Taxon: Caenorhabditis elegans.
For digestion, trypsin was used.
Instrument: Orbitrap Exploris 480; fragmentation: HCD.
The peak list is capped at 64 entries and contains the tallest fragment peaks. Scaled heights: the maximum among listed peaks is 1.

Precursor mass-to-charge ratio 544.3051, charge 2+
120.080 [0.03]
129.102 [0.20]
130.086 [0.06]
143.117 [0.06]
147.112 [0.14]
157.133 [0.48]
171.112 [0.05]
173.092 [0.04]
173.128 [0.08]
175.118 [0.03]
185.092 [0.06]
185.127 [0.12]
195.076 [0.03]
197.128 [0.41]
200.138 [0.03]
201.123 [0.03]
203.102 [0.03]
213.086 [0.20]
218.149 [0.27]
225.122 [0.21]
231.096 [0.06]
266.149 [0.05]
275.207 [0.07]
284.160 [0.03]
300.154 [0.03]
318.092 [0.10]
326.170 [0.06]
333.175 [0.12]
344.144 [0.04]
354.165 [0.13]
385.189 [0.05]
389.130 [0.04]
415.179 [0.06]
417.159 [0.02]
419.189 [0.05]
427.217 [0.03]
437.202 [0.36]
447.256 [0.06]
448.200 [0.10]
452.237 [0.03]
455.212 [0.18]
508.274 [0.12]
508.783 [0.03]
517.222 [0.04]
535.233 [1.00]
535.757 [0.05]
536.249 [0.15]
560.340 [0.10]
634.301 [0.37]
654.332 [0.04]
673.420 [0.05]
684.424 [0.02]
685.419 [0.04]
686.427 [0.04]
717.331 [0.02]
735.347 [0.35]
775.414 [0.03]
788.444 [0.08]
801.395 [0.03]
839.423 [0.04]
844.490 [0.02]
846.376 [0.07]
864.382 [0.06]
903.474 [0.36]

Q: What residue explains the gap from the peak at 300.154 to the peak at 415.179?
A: The spacing of 115.025 matches aspartate (D), whose residue mass is 115.027.

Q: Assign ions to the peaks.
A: 157.133 -> a2 | 903.474 -> y8 | 129.102 -> y1-H2O | 147.112 -> y1 | 185.127 -> b2 | 560.340 -> y5 | 788.444 -> y7 | 275.207 -> y2 | 415.179 -> b4 | 447.256 -> y4 | 130.086 -> y1-NH3 | 673.420 -> y6 | 344.144 -> internal IDD | 508.783 -> y9^2+ | 300.154 -> b3 | 452.237 -> y8^2+

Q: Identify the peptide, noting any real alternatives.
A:
1. AIDDILGDKK [very high, 99%]

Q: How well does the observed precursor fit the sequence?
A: Expected m/z 544.3033; deviation +3.3 ppm.

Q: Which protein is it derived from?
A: GST_C_6 domain-containing protein (C25H3.7, Q8MQC1), residues 207 to 216.

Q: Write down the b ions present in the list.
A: b2, b3 and b4.